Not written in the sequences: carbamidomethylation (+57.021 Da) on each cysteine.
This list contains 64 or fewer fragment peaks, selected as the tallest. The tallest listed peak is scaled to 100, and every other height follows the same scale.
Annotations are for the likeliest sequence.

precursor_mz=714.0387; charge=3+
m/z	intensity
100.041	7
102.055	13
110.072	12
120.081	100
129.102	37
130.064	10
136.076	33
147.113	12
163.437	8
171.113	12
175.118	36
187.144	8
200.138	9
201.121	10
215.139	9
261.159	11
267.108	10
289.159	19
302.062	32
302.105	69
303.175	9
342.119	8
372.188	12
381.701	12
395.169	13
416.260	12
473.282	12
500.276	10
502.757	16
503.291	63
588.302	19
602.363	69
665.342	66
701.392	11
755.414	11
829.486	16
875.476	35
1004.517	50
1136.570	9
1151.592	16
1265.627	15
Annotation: E immonium 102.055, F immonium 120.081, Y immonium 136.076, y1 175.118, int. SL 201.121, y2 303.175, b6^2 381.701, y3 416.260, b8^2 502.757, y4 503.291, y5 602.363, b5 665.342, y7 829.486, b7 875.476, b8 1004.517, y9 1136.570, b9 1151.592, y10 1265.627
Peptide candidates:
1. RPTYFPIEFCNLVSLQR | 0.99
PTMs: only the fixed ones
Calculated mass: 2139.0935 Da
Bonds covered: 11 of 16

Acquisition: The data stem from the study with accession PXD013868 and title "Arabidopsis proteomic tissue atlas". Biological source: Arabidopsis thaliana. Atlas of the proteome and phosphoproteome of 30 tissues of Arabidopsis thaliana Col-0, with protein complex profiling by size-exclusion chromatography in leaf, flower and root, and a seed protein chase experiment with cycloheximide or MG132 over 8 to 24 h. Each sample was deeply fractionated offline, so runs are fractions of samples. Conditions of this sample: strain: Columbia-0; genotype: wild type. Enzymatic digestion was performed using trypsin. The instrument in this experiment was Q Exactive HF; ions were fragmented by HCD.